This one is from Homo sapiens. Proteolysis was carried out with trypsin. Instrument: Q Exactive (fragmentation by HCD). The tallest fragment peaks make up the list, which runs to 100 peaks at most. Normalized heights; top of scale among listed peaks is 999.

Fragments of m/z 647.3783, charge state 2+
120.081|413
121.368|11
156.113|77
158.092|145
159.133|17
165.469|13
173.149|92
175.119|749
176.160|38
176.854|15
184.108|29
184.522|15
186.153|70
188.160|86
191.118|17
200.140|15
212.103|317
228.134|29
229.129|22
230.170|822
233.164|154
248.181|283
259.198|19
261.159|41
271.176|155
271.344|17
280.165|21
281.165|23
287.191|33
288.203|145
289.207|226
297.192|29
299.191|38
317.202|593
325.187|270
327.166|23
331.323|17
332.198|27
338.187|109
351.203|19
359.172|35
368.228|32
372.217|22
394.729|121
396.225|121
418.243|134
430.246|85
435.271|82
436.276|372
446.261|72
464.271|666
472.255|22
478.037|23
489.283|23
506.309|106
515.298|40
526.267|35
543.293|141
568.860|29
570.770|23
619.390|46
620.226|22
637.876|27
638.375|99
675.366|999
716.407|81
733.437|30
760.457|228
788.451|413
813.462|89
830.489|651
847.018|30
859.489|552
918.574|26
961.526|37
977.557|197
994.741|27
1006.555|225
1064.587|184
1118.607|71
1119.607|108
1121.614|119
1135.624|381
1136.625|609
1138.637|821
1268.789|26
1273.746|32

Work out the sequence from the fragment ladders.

The neutral mass of the precursor (m/z 647.3783, 2+) is 1292.742 Da.

With water plus a proton (19.018) as the starting point, the y ladder from the C-terminus reads:
y1 175.119: +156.101 = R
y2 288.203: +113.084 = L/I
y3 435.271: +147.068 = F
y4 506.309: +71.038 = A
y5 619.390: +113.081 = L/I
y6 733.437: +114.047 = N
y7 830.489: +97.052 = P
y8 977.557: +147.068 = F
MH+ - last y ion: 316.19 = S with the terminal +229.16

b fragments, read from the N-terminus, starting with one proton (1.007):
b1 317.202: +316.195 = S with the terminal +229.16
b2 464.271: +147.069 = F
b4 675.366: +211.095 = a gap that could be N + P
b5 788.451: +113.085 = L/I
b6 859.489: +71.038 = A
b7 1006.555: +147.066 = F
From the end of the b ladder to the whole peptide (MH+, less water): 269.18 = a gap that could be L/I + R

With a calculated mass of 1292.744 Da, [TMT6plex]-SFPNLAFIR is the matched peptide. The masses do not tell L from I, so that choice is not read from the ladders.

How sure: confident, 99%
Marked peaks:
* 120.081 = immonium F
* 158.092 = y1-17
* 175.119 = y1
* 184.108 = int PN-28
* 200.140 = int NL-28
* 212.103 = int PN
* 228.134 = int NL
* 230.170 = whole tag
* 233.164 = int FI-28
* 261.159 = int FI
* 271.176 = y2-17
* 288.203 = y2
* 289.207 = a1
* 317.202 = b1
* 325.187 = int PNL
* 332.198 = int LAF
* 359.172 = int FPN
* 396.225 = int PNLA
* 418.243 = y3-17
* 435.271 = y3
* 436.276 = a2
* 446.261 = b2-18
* 464.271 = b2
* 472.255 = int FPNL
* 489.283 = y8^2
* 506.309 = y4
* 543.293 = int PNLAF
* 619.390 = y5
* 638.375 = prec-18^2
* 675.366 = b4
* 716.407 = y6-17
* 733.437 = y6
* 760.457 = a5
* 788.451 = b5
* 813.462 = y7-17
* 830.489 = y7
* 859.489 = b6
* 977.557 = y8
* 1006.555 = b7